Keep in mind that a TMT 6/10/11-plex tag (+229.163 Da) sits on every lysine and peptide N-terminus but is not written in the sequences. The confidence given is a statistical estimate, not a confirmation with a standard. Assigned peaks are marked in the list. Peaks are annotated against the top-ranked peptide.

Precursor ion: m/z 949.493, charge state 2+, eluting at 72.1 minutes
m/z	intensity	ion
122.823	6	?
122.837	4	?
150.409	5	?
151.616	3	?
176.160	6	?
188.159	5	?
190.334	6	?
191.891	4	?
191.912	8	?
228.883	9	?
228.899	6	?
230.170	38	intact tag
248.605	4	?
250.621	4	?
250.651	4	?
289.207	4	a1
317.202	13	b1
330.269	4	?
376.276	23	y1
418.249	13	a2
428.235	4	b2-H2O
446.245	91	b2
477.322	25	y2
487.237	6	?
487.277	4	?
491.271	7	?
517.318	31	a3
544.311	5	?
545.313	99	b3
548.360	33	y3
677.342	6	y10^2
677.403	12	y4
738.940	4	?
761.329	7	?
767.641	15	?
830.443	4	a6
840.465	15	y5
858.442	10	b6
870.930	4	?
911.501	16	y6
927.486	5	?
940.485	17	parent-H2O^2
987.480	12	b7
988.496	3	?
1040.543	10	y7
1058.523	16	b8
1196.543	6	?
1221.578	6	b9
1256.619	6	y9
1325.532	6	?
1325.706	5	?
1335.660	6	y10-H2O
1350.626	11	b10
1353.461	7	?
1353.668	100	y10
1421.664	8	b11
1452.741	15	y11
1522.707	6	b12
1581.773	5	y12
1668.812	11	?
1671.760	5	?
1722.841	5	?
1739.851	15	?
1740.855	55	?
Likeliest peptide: SEVPSEEAYEATK
Match confidence: almost certain, 99%
Alternatives: none found
PTMs: only the fixed ones
Calculated monoisotopic mass: 1896.9722 Da
Intensity explained: 72%
Cleavages seen: 11 of 12
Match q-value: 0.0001
Neutral mass: 1896.971 Da
Order not fixed by the main ion series: S5-E6

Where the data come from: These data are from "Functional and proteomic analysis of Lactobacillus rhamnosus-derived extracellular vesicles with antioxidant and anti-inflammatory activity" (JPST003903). The sample was sourced from Lacticaseibacillus rhamnosus. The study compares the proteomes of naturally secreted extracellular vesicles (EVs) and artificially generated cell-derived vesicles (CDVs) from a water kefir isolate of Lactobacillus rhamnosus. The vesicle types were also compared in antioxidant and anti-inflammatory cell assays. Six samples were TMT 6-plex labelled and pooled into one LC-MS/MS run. For digestion, trypsin was used. For these spectra the fragmentation method was HCD.